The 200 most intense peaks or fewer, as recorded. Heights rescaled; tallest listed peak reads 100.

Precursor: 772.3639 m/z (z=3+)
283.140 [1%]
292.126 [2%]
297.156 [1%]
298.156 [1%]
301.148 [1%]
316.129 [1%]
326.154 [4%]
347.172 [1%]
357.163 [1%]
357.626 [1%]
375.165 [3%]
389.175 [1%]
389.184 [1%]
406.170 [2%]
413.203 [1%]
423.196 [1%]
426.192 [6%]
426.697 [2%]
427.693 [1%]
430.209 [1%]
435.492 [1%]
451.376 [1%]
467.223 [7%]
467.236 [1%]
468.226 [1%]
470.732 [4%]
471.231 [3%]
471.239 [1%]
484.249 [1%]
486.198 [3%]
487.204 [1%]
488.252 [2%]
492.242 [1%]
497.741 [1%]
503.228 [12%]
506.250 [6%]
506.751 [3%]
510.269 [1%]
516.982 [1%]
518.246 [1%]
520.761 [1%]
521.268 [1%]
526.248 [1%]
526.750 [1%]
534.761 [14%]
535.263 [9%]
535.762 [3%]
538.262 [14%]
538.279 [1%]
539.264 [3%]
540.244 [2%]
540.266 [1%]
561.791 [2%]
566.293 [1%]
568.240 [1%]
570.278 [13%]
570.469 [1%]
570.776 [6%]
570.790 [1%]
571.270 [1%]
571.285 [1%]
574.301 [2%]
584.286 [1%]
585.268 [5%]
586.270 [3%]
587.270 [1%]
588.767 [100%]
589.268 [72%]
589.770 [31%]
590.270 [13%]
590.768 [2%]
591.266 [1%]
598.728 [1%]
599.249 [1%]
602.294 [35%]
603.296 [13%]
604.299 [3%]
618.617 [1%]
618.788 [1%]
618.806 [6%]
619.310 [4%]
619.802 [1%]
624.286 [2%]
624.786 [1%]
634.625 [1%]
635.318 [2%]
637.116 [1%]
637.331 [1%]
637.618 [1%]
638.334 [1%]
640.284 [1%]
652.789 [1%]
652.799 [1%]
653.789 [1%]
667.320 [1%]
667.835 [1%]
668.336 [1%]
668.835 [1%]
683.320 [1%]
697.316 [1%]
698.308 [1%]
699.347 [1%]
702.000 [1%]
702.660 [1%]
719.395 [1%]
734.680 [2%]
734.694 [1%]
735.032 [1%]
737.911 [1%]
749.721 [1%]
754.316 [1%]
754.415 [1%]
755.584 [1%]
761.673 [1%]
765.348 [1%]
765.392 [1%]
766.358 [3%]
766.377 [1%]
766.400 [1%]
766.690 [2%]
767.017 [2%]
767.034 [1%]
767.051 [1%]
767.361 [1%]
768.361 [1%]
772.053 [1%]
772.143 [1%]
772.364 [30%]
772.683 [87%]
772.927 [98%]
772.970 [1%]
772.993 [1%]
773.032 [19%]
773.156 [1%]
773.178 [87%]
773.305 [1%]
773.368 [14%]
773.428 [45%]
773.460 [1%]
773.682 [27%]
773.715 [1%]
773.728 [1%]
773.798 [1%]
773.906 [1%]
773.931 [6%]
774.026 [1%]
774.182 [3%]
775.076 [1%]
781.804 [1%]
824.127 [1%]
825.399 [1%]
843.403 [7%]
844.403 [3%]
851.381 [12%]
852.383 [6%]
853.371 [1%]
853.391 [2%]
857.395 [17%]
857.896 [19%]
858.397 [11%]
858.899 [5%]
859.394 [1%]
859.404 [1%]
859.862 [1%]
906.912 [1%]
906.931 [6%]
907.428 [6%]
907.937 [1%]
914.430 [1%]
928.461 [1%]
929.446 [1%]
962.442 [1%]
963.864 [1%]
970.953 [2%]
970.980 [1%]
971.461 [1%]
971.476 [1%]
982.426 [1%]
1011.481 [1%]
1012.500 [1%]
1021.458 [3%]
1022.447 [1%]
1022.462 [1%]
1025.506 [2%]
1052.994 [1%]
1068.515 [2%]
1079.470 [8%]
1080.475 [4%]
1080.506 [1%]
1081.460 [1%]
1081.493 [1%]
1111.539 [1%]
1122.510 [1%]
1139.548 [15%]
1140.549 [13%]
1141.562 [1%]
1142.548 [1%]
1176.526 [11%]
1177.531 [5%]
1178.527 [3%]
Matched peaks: 406.170 y_3, 640.284 y_5, 697.316 y_6, 851.381 y_8, 426.192 y_8(2+), 982.426 y_9, 1079.470 y_10, 540.244 y_10(2+), 1176.526 y_11, 588.767 y_11(2+), 624.286 y_12(2+), 652.799 y_13(2+), 765.348 y_16(2+), 857.395 y_18(2+), 906.931 y_19(2+), 970.953 y_20(2+), 702.000 y_21(3+), 375.165 b_3, 503.228 b_4, 602.294 b_5, 699.347 b_6, 843.403 b_8, 1011.481 b_10, 1068.515 b_11, 1139.548 b_12, 1080.506 b_22(2+), 962.442 y_20-NH3(2+), 486.198 b_4-NH3, 584.286 b_5-H2O, 585.268 b_5-NH3, 825.399 b_8-H2O, 1122.510 b_12-NH3, 347.172 a_3, 574.301 a_5, 766.358 p-H2O(3+), 772.364 p(3+), 283.140 int. GPAG, 297.156 int. PAGA, 326.154 int. PPM, 389.184 int. PYQ, 467.223 int. PSGPAG, 488.252 int. PYQV, 426.697 y_8(2+) M+1, 468.226 int. PSGPAG M+1, 487.204 b_4-NH3 M+1, 586.270 b_5-NH3 M+1, 587.270 b_5-NH3 M+2, 589.268 y_11(2+) M+1, 589.770 y_11(2+) M+2, 590.270 y_11(2+) M+3, 603.296 b_5 M+1, 604.299 b_5 M+2, 624.786 y_12(2+) M+1, 766.690 p-H2O(3+) M+1, 844.403 b_8 M+1, 852.383 y_8 M+1, 853.391 y_8 M+2, 857.896 y_18(2+) M+1, 858.397 y_18(2+) M+2, 858.899 y_18(2+) M+3, 907.428 y_19(2+) M+1, 907.937 y_19(2+) M+2, 971.461 y_20(2+) M+1, 1080.475 y_10 M+1, 1140.549 b_12 M+1, 1141.562 b_12 M+2, 1177.531 y_11 M+1, 1178.527 y_11 M+2
Top hit: NPYQVPSGPAGAPPMPGGPHSYH
Conf.: 98%
Chemical formula: C104H147N29O30S; Mass error: +4.7 ppm; From protein: MAPK-interacting and spindle-stabilizing protein-like (Mapk1ip1l, Q8BH93); Location: 220-242; Measured neutral mass: 2314.070 Da; Residues the ladder does not order: N1-P2, P9-A10, P16-G17, P19-H20, S21-Y22

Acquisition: The sample was obtained from Mus musculus. The sample: material: kidney; extract: endogenous peptide extract. Protease: none. Which instrument? timsTOF HT.